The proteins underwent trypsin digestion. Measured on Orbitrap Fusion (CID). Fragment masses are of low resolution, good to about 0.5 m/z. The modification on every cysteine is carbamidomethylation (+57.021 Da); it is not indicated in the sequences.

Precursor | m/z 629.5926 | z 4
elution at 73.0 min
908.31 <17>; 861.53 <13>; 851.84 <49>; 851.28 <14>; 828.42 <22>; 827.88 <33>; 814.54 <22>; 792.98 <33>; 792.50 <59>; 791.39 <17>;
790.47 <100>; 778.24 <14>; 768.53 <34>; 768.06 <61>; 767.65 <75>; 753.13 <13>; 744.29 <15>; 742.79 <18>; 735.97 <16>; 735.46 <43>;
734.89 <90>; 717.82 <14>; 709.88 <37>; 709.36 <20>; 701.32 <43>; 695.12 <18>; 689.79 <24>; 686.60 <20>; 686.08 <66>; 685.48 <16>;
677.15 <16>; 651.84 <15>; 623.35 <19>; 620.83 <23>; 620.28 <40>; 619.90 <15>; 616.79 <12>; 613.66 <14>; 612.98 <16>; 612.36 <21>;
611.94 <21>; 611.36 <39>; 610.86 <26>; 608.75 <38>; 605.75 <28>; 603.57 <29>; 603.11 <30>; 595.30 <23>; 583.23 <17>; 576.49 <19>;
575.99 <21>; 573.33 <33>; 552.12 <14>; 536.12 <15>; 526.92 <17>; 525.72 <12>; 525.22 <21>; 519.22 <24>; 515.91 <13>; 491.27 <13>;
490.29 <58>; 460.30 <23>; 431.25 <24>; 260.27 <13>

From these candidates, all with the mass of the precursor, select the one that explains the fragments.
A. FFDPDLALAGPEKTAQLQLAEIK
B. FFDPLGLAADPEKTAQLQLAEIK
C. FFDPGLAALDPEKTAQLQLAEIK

Candidate B, FFDPLGLAADPEKTAQLQLAEIK. The matched b and y ions number 12 for A, 19 for B and 15 for C.

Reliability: 99%
Fragment annotation:
mz,ion
260.27,y2
460.30,y4
490.29,y13^3+
573.33,y5
620.28,b5
686.60,y12^2+
701.32,y6 or b13^2+
734.89,y13^2+
790.47,b7
791.39,b7 13C
792.50,y14^2+
814.54,y7
827.88,y15^2+
851.84,b16^2+
861.53,b8